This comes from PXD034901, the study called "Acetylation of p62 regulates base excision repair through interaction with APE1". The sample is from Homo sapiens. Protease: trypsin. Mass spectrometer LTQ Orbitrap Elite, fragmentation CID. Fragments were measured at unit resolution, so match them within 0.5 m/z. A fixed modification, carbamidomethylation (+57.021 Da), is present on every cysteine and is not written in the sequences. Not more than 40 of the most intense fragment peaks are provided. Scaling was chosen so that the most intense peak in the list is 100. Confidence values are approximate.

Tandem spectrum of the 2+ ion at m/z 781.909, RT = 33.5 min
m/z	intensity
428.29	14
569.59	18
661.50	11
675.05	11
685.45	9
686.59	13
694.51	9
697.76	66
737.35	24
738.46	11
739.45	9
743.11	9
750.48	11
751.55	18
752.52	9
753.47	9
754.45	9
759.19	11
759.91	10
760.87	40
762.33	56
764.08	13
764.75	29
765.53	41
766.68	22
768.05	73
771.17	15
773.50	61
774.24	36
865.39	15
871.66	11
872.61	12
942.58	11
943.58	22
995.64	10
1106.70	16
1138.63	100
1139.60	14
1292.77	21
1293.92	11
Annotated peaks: no assignments
Top candidate: unassigned
Observed mass: 1561.803 Da